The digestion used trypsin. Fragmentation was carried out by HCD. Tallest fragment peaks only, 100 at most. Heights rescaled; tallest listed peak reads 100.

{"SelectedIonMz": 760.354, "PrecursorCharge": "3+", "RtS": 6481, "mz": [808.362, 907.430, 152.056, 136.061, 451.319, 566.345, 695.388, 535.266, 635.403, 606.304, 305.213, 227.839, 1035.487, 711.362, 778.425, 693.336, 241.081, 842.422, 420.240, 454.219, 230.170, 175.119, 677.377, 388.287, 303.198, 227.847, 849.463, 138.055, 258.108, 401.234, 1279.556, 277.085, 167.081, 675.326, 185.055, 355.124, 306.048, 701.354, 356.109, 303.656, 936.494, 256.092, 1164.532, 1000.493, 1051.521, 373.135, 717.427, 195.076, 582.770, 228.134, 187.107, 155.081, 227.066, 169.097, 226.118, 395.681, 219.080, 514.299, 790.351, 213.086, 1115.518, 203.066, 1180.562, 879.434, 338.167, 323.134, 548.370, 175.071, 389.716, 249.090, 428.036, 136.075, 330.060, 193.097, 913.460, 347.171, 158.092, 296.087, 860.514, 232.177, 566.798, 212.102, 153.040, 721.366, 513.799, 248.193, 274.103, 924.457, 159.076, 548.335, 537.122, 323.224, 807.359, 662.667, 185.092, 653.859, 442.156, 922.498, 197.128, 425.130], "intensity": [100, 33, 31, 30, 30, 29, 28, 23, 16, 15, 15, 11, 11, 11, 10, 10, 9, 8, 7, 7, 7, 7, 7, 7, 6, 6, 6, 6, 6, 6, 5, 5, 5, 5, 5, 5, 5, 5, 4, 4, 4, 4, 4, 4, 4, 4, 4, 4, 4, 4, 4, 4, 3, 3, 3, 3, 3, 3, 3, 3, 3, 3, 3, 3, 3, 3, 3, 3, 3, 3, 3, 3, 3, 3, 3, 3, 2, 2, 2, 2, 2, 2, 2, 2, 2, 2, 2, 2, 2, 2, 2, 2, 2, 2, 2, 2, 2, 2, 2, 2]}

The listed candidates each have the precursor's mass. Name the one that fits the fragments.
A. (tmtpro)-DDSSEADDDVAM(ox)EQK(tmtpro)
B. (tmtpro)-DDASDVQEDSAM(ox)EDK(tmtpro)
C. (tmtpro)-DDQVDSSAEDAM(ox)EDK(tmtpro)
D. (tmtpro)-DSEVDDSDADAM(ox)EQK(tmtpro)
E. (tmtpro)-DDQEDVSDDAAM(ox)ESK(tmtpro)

(tmtpro)-DDASDVQEDSAM(ox)EDK(tmtpro), choice B. Number of matched b and y ions: 3 for A, 16 for B, 7 for C, 2 for D and 3 for E.

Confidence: 0.99
Explained peaks:
159.076: internal AS
175.071: internal SD-28
185.055: internal SD-18
203.066: internal SD
219.080: internal AM(ox)
228.134: internal VQ
249.090: internal M(ox)E-28
256.092: internal DAS-18
258.108: internal QE
274.103: internal DAS
277.085: internal M(ox)E
305.213: intact tag
355.124: internal QED-18
373.135: internal QED
420.240: b_1
451.319: y_1
535.266: b_2
548.335: y_2-18
566.345: y_2
606.304: b_3
675.326: b_4-18
677.377: y_3-18
693.336: b_4
695.388: y_3
778.425: y_4-64
790.351: b_5-18
808.362: b_5
842.422: y_4
849.463: y_5-64
879.434: a_6
907.430: b_6
913.460: y_5
936.494: y_6-64
1000.493: y_6
1035.487: b_7
1051.521: y_7-64
1115.518: y_7
1164.532: b_8
1180.562: y_8-64
1279.556: b_9